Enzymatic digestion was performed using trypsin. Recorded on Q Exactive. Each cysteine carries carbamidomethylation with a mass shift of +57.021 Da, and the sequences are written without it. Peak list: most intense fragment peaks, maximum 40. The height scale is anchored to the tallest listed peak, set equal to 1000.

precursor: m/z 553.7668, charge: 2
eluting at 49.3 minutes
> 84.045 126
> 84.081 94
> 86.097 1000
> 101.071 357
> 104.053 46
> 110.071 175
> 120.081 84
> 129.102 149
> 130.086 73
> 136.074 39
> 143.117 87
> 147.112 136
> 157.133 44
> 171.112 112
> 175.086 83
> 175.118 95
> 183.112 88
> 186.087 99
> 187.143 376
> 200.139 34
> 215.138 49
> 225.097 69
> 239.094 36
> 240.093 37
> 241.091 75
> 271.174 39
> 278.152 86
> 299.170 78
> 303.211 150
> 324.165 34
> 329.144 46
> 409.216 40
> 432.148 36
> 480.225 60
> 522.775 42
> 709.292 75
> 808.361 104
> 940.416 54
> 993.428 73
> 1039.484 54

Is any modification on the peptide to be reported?
Yes. Present: oxidation on M8.

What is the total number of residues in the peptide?
It has 9 residues.

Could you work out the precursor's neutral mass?
That works out to 1105.519 Da: (m/z − 1.00728) × 2.

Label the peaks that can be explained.
147.11,y1+ +K
480.23,y3+ +WM(+15.99)
709.29,y5+ +ND
808.36,y6+ +V
171.11,b2+ +LG
299.17,b3+ +Q
129.10,y1-H2O+
130.09,y1-NH3+
143.12,a2+
271.17,a3+
186.09,int GQ
329.14,int VND
84.05,imm Q-NH3
84.08,imm K-NH3
86.10,imm L/I
101.07,imm Q
104.05,imm M

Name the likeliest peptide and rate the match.
  LGQVNDWM(+15.99)K (high)
  LGQVNDW(+15.99)MK (very low)